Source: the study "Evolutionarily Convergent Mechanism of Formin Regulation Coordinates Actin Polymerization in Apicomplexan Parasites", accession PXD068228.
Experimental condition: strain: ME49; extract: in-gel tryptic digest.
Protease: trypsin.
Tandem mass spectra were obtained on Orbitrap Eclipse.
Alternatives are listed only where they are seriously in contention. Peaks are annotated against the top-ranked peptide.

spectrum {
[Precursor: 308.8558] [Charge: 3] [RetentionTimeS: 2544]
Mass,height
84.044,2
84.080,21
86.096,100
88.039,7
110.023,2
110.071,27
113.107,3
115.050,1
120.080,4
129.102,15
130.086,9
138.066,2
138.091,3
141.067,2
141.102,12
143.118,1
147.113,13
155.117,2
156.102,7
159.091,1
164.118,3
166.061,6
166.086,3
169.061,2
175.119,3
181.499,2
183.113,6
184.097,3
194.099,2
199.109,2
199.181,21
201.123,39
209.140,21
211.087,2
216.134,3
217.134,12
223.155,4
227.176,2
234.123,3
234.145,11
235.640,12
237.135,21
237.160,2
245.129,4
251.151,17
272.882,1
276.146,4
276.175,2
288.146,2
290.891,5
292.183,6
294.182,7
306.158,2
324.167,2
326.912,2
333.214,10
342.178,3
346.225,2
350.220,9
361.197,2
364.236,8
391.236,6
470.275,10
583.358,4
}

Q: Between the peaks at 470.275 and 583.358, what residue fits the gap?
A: Delta = 113.083; match: leucine or isoleucine (L/I) (residue mass 113.084).

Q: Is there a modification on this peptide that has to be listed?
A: None.

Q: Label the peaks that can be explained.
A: y1 +K (147.113); y2 +S (234.145); y3 +V (333.214); y4 +H (470.275); y4(2+) (235.640); y5 +L (583.358); y5(2+) (292.183); y1-H2O (129.102); y1-NH3 (130.086); y2-H2O (216.134); a1 (88.039); a2 (201.123); int(LL-CO) (199.181); int(HV-CO) (209.140); int(LH-CO) (223.155); int(LL) (227.176); int(HV) (237.135); int(LH) (251.151); int(HVS-H2O) (306.158); int(HVS) (324.167); int(LHV) (350.220); int(LLH) (364.236); Imm-K-NH3 (84.080); Imm-L/I (86.096); Imm-H (110.071)

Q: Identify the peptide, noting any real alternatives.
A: {"DLLLHVSK": 0.99}

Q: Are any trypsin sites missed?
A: None were missed.

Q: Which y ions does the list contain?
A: y1, y2, y3, y4 and y5.

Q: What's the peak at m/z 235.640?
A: m/z 235.640 represents y4(2+), namely the last 4 residues (HVSK), charge 2+.

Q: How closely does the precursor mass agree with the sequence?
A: By calculation the m/z is 308.8553, which means an error of +1.7 ppm.